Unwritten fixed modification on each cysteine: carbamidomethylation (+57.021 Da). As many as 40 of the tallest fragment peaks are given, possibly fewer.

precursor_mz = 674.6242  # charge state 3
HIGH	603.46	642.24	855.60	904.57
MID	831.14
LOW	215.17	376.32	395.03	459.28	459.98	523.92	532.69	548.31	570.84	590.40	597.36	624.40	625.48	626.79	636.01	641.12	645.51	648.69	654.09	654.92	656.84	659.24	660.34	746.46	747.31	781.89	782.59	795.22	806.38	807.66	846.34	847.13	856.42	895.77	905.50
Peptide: TIFAKS(ph)DDEEEEGDTKK, 99%
Elemental formula: C81H129N20O38P
Explained intensity: 76%
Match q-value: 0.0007
Neutral mass: 2020.851 Da
Order not fixed by the main ion series: T1-I2, A4-D7, G13-D14, T15-K17
Matched peaks: y3 at 376.32, y5 at 548.31, y7 at 806.38, y9++ at 532.69, y10++ at 590.40, y14++ at 831.14, y15++ at 904.57, y15+++ at 603.46, b2 at 215.17, y13-H3PO4++ at 746.46, y14-H3PO4++ at 781.89, y15-H3PO4++ at 855.60, y15-H3PO4+++ at 570.84, b11-H3PO4++ at 624.40, prec-H3PO4+++ at 642.24

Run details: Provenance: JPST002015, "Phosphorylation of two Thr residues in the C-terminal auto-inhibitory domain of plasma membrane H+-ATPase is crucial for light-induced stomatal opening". Material from Arabidopsis thaliana was analysed. Experimental condition: material: guard cell protoplasts; extract: phosphopeptides (HAMMOC enrichment). Proteins were proteolysed with trypsin. Instrument = LTQ Orbitrap. Fragment m/z values are accurate only to about 0.5.